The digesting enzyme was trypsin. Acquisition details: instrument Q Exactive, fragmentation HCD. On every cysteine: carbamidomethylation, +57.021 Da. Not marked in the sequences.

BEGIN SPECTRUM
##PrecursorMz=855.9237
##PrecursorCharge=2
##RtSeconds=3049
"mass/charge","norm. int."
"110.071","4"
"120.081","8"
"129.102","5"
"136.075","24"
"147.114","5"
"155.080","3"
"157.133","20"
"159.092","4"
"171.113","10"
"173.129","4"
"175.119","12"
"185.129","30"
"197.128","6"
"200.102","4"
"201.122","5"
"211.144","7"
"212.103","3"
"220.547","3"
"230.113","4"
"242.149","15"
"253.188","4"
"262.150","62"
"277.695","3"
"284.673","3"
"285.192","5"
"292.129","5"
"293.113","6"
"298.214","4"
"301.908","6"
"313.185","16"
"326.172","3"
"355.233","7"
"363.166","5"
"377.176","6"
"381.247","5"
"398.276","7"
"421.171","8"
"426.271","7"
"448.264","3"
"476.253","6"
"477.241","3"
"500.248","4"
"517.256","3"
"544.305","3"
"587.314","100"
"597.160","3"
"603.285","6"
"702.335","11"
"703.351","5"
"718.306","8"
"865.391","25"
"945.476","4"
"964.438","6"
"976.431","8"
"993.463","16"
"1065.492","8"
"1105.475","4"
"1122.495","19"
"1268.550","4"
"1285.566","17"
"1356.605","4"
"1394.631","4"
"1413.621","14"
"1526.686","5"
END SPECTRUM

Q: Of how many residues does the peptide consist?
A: 15 residues in total.

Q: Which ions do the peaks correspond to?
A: y1+ +R 175.119, y2+ +S 262.150, y3+ +D 377.176, y5+ +PL 587.314, y6+ +D 702.335, y8+ +QY 993.463, y9+ +E 1122.495, y10+ +Y 1285.566, y11+ +A 1356.605, y12+ +G 1413.621, b2+ +AL 185.129, b3+ +L 298.214, b4+ +G 355.233, b5+ +A 426.271, y8-NH3+ 976.431, y9-NH3+ 1105.475, y10-NH3+ 1268.550, a2+ 157.133, a5+ 398.276, int. LG 171.113, int. PL 211.144, int. LGA 242.149, int. QY 292.129, int. YE 293.113, int. DPL 326.172, int. YEQ 421.171, Imm-Y 136.075

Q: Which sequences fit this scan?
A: ALLGAYEQYDPLDSR
Confidence: very high

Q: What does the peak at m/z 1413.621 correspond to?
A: The peak at m/z 1413.621 belongs to y12+, i.e. the last 12 residues (GAYEQYDPLDSR), charge 1+.

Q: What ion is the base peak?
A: The ion y5+ accounts for m/z 587.314: the last 5 residues (PLDSR), charge 1+.

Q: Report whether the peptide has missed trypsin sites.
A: No site was missed.